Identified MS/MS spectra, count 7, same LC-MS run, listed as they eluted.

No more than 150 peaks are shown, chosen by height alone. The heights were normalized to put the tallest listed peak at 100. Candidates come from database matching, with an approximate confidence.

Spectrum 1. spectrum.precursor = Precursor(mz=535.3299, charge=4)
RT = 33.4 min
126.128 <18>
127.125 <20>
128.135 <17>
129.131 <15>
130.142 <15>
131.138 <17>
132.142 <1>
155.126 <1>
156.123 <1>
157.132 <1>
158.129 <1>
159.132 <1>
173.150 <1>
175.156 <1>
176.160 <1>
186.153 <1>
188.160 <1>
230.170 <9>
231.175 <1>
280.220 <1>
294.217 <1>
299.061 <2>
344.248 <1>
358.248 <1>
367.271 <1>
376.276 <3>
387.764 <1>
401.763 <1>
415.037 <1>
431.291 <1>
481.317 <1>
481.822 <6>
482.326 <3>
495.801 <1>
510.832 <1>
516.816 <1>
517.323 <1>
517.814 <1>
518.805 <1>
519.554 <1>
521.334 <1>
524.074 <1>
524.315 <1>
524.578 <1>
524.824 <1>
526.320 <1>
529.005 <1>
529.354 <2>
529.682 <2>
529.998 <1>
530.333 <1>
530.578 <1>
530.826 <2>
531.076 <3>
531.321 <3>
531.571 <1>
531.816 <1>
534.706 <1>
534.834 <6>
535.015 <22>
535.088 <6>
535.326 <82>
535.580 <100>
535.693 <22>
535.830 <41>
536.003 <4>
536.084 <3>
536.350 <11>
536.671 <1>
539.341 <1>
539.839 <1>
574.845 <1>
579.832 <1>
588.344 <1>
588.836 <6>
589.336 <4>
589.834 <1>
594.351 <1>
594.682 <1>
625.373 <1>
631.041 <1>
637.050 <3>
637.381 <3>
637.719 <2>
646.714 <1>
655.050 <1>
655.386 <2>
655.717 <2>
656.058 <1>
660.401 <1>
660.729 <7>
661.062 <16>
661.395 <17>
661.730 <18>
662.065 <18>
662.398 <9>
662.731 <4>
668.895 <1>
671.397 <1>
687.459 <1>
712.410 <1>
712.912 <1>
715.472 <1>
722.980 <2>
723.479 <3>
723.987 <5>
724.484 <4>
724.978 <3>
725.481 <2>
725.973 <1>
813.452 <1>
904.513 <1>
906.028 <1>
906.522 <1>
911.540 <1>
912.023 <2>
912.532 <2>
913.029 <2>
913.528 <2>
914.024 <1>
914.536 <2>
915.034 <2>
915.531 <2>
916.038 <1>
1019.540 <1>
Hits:
* (+229.16)-K(+229.16)QSSTADTQK(+229.16)K(+229.16) [0.99]
Error: +1.3 ppm
Organism: Mus musculus
Order not fixed by the main ion series: T8-Q9
Fragment assignments: p++++ 13C (535.58), p++++ (535.33), p++++ 13C2 (535.83), reporter (127.13), reporter (126.13), reporter (131.14), reporter (128.14), reporter (129.13), reporter (130.14), cleaved tag (230.17), b7++ (588.84), y4++ (481.82), b7++ 13C (589.34), y4++ 13C (482.33), b6++ (531.32), p++++ 13C3 (536.08), p-NH3++++ (531.08), y1 (376.28), p-H2O++++ (530.83), b5++ (495.80), b1++ (294.22), b3++ (401.76), y5-H2O++ (530.33), y8++ (668.90), y6++ (574.85), b10+++ (588.34), y9++ (712.41), b7-H2O++ (579.83), b2++ (358.25), y5++ (539.34), y2++ (367.27), y7++ (625.37), y5++ 13C (539.84), b7++ 13C2 (589.83), reporter 13C (132.14), cleaved tag 13C (231.18)

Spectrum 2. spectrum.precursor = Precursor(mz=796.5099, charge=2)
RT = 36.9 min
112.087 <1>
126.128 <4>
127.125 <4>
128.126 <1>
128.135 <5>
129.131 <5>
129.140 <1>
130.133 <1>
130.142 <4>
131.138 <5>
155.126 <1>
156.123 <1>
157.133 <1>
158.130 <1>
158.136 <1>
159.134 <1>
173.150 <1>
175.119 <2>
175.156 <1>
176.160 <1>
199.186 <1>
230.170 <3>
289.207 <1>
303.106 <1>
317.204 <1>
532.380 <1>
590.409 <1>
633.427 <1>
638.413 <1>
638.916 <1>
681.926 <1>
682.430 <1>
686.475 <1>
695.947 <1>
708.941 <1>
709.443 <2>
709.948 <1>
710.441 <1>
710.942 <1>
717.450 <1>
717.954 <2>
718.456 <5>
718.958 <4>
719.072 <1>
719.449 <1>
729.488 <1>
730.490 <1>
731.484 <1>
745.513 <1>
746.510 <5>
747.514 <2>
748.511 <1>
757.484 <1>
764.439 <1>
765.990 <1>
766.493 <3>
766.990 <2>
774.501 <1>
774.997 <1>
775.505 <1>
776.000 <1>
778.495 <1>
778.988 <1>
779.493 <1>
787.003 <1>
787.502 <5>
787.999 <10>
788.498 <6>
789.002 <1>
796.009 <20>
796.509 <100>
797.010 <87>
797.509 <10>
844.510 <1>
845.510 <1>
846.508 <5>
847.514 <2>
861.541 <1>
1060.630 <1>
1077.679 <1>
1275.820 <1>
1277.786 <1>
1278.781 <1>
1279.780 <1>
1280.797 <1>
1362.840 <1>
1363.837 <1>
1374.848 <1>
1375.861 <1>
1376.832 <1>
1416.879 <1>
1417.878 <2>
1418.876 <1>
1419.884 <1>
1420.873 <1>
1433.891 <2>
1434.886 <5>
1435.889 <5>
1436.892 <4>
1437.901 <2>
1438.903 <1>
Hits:
* (+229.16)-SGK(+229.16)DLTK(+229.16)R [0.99]
Error: +1.7 ppm
Organism: Mus musculus
Order not fixed by the main ion series: G2-K3
Fragment assignments: p++ (796.51), p++ 13C (797.01), p-NH3++ (788.00), p++ 13C2 (797.51), p-NH3++ 13C (788.50), reporter (131.14), reporter (128.14), reporter (129.13), p-H2O++ (787.50), y4 (746.51), b4 (846.51), reporter (127.13), reporter (130.14), reporter (126.13), cleaved tag (230.17), y1 (175.12), y4 13C (747.51), b4 13C (847.51), p-NH3++ 13C2 (789.00), y4-NH3 (729.49), y7 (1275.82), y7++ (638.41), y3 (633.43), b1 (317.20), y5 (861.54), reporter (128.13), b3 (731.48), y5-NH3 (844.51), y4 13C2 (748.51), y4-NH3 13C (730.49), immonium R-NH3 (112.09), y7++ 13C (638.92), reporter (129.14), a1 (289.21), reporter (130.13), y2 (532.38)

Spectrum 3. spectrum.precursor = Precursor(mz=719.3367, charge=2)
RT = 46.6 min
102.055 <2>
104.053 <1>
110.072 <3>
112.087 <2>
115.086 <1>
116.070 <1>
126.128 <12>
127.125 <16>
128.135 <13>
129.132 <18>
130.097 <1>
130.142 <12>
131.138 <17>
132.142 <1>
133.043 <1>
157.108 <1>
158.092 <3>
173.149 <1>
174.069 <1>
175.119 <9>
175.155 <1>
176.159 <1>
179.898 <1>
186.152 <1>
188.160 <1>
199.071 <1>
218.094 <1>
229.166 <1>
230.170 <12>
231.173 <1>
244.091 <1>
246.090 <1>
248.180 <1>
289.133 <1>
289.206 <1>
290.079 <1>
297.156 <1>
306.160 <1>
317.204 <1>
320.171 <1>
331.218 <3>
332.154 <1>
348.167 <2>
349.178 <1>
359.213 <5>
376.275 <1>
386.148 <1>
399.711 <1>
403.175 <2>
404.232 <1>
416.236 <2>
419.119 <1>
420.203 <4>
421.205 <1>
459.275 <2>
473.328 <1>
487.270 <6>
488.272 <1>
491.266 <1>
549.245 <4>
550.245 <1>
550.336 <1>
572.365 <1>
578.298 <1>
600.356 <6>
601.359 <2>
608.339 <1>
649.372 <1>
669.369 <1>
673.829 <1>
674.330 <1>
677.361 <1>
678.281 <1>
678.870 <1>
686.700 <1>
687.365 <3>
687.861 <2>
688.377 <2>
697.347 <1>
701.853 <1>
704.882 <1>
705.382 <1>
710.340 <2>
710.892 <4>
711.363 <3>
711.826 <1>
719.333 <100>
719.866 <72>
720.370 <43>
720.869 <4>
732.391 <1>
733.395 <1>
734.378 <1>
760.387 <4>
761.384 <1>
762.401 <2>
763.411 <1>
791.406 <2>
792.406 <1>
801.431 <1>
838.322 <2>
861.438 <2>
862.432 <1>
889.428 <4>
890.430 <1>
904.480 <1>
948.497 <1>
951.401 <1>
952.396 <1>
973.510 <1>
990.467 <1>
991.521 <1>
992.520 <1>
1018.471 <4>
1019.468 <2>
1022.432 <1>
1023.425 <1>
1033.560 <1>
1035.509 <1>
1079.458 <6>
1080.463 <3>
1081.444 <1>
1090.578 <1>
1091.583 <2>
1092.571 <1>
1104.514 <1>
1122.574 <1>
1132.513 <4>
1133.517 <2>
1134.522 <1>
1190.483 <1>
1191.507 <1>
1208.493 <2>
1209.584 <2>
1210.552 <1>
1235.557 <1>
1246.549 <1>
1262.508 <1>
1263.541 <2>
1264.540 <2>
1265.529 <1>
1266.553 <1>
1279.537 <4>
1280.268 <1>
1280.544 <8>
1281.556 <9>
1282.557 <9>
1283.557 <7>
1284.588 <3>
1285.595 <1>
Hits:
* (+229.16)-EGALC(+57.02)EENMR [0.99]
Error: -0.2 ppm
Organism: Mus musculus
Order not fixed by the main ion series: none
Fragment assignments: p++ (719.33), reporter (129.13), reporter (131.14), reporter (127.13), reporter (128.14), reporter (126.13), reporter (130.14), cleaved tag (230.17), y1 (175.12), y9 (1079.46), b3 (487.27), b4 (600.36), b1 (359.21), b6 (889.43), b8 (1132.51), b5 (760.39), y4 (549.25), y3 (420.20), b7 (1018.47), y9 13C (1080.46), a1 (331.22), y1-NH3 (158.09), b2 (416.24), y3-NH3 (403.18), b7 13C (1019.47), a3 (459.28), a6 (861.44), immonium E (102.06), b8 13C (1133.52), y6 (838.32), immonium R-NH3 (112.09), b4 13C (601.36), y7 (951.40), y2-NH3 (289.13), b6 13C (890.43), y2 (306.16), a5 (732.39), a4 (572.37), immonium M (104.05), y8 (1022.43), b3 13C (488.27), cleaved tag 13C (231.17), int(C(+57.02)E) (290.08), immonium C(cam) (133.04), y5 (678.28), b8 13C2 (1134.52), b5 13C (761.38), int(EN) (244.09), a5 13C (733.40), y7 13C (952.40), y4 13C (550.25), y3 13C (421.21), int(NM) (246.09), a8 (1104.51), int(NM-CO) (218.09), reporter 13C (132.14), y1-H2O (157.11)

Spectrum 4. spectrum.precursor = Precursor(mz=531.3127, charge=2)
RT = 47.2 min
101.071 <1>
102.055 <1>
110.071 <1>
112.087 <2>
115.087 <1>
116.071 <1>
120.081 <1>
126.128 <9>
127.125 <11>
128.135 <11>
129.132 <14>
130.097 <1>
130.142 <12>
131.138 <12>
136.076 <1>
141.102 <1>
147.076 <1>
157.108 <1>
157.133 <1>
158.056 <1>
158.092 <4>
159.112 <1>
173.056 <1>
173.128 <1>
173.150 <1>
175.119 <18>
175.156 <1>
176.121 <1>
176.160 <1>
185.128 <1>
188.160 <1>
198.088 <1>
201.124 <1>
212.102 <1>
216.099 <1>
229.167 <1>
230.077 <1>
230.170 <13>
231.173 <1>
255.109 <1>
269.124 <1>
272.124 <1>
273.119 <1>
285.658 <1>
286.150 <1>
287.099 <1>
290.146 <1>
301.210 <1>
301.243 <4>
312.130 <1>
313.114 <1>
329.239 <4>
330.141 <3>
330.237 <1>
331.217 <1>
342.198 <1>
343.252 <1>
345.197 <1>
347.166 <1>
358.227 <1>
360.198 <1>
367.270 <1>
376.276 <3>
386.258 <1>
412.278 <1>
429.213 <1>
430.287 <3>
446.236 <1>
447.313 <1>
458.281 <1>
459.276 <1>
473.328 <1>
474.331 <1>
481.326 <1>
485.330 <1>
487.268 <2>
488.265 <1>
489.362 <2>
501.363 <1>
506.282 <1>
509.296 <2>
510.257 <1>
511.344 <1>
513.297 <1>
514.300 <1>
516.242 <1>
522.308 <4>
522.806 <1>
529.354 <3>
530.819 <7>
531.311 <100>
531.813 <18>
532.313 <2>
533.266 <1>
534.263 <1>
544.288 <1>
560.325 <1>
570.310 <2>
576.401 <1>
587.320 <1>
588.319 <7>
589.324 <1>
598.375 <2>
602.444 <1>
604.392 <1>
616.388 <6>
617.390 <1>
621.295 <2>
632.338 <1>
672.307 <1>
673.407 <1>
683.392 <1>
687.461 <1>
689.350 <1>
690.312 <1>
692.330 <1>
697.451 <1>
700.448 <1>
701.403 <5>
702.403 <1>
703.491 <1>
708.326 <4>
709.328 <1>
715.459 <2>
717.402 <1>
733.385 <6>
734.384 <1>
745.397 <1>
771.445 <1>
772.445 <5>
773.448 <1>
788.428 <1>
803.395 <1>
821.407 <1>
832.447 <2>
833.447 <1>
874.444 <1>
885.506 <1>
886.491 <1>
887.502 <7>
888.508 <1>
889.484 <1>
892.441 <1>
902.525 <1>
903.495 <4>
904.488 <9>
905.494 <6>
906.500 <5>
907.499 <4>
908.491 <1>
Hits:
* (+229.16)-VTVSVGDR [0.99]
Error: +2.7 ppm
Organism: Mus musculus
Order not fixed by the main ion series: none
Fragment assignments: p++ (531.31), p++ 13C (531.81), y1 (175.12), reporter (129.13), cleaved tag (230.17), reporter (130.14), reporter (131.14), reporter (128.14), reporter (127.13), reporter (126.13), b7 (887.50), y7 (733.39), b4 (616.39), b1 (329.24), y1-NH3 (158.09), p-H2O++ (522.31), a1 (301.24), b3 (529.35), b2 (430.29), y3-NH3 (330.14), b5 (715.46), b4-H2O (598.38), immonium R-NH3 (112.09), p++ 13C2 (532.31), y5 (533.27), b5-H2O (697.45), b7 13C (888.51), y6 (632.34), y2-NH3 (273.12), y7 13C (734.38), p-H2O++ 13C (522.81), y4-NH3 (429.21), b4 13C (617.39), y4 (446.24), y5-NH3 (516.24), int(TV) (201.12), a5 (687.46), a3 (501.36), b3-H2O (511.34), y3 (347.17), y1-H2O (157.11), int(VGD) (272.12), cleaved tag 13C (231.17), int(TV-CO) (173.13), int(GD) (173.06), y1 13C (176.12), b2-H2O (412.28), y2 (290.15)

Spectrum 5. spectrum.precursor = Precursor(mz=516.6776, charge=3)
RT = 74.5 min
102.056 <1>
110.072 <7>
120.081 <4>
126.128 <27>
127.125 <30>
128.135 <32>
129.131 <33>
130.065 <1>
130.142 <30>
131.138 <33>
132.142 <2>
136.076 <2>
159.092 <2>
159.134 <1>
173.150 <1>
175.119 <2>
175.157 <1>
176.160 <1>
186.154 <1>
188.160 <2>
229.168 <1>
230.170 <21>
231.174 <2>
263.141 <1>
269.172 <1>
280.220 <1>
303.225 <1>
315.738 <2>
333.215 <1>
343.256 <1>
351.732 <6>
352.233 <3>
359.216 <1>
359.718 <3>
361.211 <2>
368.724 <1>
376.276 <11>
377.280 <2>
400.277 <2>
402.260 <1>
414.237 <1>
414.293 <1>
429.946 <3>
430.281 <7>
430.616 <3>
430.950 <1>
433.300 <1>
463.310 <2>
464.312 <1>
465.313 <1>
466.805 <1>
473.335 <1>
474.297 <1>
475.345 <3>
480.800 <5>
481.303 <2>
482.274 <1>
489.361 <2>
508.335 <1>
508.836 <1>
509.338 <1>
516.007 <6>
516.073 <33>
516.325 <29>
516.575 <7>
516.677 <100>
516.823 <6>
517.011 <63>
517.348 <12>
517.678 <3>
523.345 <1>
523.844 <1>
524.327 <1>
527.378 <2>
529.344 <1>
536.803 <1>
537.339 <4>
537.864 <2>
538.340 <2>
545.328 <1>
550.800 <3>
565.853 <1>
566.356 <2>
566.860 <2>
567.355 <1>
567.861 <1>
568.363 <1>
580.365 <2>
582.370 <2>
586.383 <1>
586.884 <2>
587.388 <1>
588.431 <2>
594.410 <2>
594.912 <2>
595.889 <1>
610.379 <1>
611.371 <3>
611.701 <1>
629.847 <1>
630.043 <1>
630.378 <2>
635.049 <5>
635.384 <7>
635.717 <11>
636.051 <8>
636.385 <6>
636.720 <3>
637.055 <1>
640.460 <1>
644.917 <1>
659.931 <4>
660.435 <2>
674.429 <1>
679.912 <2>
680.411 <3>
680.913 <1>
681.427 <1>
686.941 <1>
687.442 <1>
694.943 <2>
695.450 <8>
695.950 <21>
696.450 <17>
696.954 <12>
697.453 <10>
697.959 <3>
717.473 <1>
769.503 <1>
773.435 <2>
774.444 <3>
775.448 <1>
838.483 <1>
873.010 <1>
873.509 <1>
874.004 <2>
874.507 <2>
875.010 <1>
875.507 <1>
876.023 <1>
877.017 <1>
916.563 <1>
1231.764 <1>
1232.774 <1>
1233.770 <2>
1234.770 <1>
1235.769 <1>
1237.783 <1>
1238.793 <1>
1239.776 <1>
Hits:
* (+229.16)-MLK(+229.16)EIVK(+229.16) [0.99]
Error: +1.3 ppm
Organism: Mus musculus
Order not fixed by the main ion series: none
Fragment assignments: p+++ (516.68), p+++ 13C (517.01), reporter (129.13), reporter (131.14), reporter (128.14), reporter (127.13), reporter (130.14), reporter (126.13), cleaved tag (230.17), p+++ 13C2 (517.35), y1 (376.28), b4++ (480.80), b5++ (537.34), p+++ 13C3 (517.68), y2 (475.35), cleaved tag 13C (231.17), y6++ (594.41), b1 (361.21), b6++ (586.88), y5++ (537.86), y6++ 13C (594.91), y3 (588.43), reporter 13C (132.14), y1 13C (377.28), b4++ 13C (481.30), immonium E (102.06), y4 (717.47), b2 (474.30), a1 (333.22), b6++ 13C (587.39)

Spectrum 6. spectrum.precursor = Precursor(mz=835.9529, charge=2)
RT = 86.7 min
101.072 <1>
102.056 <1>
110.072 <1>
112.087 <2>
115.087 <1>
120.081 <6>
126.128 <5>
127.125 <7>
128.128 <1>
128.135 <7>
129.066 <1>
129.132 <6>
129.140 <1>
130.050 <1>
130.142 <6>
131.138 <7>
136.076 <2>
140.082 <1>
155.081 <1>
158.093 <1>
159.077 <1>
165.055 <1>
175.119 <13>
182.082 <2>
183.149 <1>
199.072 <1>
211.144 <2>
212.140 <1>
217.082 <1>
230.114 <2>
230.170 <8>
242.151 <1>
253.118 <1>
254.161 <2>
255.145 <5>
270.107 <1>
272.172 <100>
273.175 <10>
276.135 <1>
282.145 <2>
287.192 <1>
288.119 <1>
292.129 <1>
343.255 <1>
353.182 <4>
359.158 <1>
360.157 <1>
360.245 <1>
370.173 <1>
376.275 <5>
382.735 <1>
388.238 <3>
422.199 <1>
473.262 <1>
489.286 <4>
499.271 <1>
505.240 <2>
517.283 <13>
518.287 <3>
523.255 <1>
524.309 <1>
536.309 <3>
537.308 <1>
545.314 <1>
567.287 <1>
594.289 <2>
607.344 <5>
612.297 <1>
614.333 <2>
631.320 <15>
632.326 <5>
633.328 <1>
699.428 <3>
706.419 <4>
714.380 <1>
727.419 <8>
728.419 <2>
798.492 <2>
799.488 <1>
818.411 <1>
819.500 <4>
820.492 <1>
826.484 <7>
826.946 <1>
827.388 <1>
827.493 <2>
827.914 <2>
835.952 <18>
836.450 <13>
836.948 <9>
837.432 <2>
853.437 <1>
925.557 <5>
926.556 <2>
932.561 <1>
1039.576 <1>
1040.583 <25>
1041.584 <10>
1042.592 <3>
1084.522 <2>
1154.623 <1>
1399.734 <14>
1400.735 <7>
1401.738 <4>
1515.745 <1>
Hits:
* (+229.16)-GTEPIVVDPFDPR [0.99]
Error: +2.0 ppm
Organism: Mus musculus
Order not fixed by the main ion series: P9-D11
Fragment assignments: y2 (272.17), b8 (1040.58), p++ (835.95), y5 (631.32), b11 (1399.73), b3 (517.28), p++ 13C (836.45), y1 (175.12), b8 13C (1041.58), y2 13C (273.18), p++ 13C2 (836.95), cleaved tag (230.17), b5 (727.42), b11 13C (1400.74), reporter (131.14), b6 (826.48), reporter (128.14), reporter (127.13), reporter (129.13), reporter (130.14), immonium F (120.08), reporter (126.13), y5 13C (632.33), b7 (925.56), y2-NH3 (255.15), b11 13C2 (1401.74), a3 (489.29), a5 (699.43), b2 (388.24), b3 13C (518.29), b8 13C2 (1042.59), b4 (614.33), b6 13C (827.49), b7 13C (926.56), b5 13C (728.42), a6 (798.49), y2-H2O (254.16), int(PI) (211.14), immonium R-NH3 (112.09), int(DPF) (360.16), y1-NH3 (158.09), int(PIVVD) (524.31), int(PI-CO) (183.15), a2 (360.25), b1 (287.19), immonium E (102.06), y5 13C2 (633.33), y10 (1154.62), y3-NH3 (370.17), a6 13C (799.49), b3-H2O (499.27), p-H2O++ (826.95), reporter (128.13), reporter (129.14)

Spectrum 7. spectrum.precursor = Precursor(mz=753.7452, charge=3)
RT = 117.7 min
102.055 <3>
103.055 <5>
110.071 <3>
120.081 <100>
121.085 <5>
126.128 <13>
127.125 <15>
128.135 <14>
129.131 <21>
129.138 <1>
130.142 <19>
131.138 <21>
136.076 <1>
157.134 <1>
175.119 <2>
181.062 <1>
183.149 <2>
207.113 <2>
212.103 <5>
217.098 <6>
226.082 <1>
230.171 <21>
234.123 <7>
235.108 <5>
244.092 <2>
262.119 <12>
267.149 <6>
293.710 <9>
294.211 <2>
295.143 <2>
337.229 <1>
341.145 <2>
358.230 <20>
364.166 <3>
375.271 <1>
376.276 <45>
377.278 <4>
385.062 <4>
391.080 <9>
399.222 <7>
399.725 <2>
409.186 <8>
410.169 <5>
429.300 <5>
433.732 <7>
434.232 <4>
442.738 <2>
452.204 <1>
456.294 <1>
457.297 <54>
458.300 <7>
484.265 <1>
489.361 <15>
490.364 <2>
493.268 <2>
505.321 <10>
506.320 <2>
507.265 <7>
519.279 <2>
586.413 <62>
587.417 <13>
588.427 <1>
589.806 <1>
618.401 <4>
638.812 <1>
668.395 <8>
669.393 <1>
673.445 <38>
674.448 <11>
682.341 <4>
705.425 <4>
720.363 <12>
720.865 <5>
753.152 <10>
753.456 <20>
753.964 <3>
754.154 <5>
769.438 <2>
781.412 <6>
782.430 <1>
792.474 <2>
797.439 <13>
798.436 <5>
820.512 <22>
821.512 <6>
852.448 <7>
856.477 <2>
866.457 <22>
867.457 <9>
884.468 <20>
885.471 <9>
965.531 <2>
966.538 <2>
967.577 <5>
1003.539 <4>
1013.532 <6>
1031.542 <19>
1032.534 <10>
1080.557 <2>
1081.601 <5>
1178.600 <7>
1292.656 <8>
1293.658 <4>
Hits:
* (+229.16)-QVPNESFFNFFSPLK(+229.16) [0.99]
Error: -0.2 ppm
Organism: Mus musculus
Order not fixed by the main ion series: P3-N4
Fragment assignments: immonium F (120.08), y3 (586.41), b2 (457.30), y1 (376.28), y4 (673.45), b6-H2O (866.46), y5 (820.51), reporter (131.14), reporter (129.13), cleaved tag (230.17), b6 (884.47), b1 (358.23), b7 (1031.54), reporter (130.14), y2 (489.36), reporter (127.13), reporter (128.14), b5 (797.44), reporter (126.13), y3 13C (587.42), int(FN) (262.12), y4 13C (674.45), b6-H2O 13C (867.46), b6 13C (885.47), y3++ (293.71), b9 (1292.66), b4 (668.40), int(FFN) (409.19), b2 13C (458.30), int(FN-CO) (234.12), b8 (1178.60), int(FF-CO) (267.15), int(SF-H2O) (217.10), y5 13C (821.51), b7-H2O (1013.53), y6 (967.58), int(PN) (212.10), a2 (429.30), b5 13C (798.44), immonium F 13C (121.09), int(SF) (235.11), a7 (1003.54), y1 13C (377.28), b9 13C (1293.66), immonium E (102.06), int(FF) (295.14), a5 (769.44), int(SF-CO) (207.11), y2 13C (490.36), y3++ 13C (294.21), int(PNE) (341.15), a6 (856.48), int(NE) (244.09), b4 13C (669.39), reporter (129.14), y4++ (337.23), int(NE-H2O) (226.08)

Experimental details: Sampled organism(s): Mus musculus. The study asks how loss of the tRNA-modifying Elongator subunit Elp3 changes the proteome of mouse bone marrow myeloid progenitors. Three pooled control (Elp3fl/fl) and three Elp3-deficient (Elp3fl/fl vav-iCre) samples were labelled with TMT 6-plex, combined and analysed together. Experimental condition: material: bone marrow myeloid progenitor cells (Lineage- Sca1- Kit+); genotypes mixed: control (Elp3 floxed) and Elp3-deficient (Elp3 floxed vav-iCre), 3 each. The proteins had been digested by trypsin. Recorded on Q Exactive.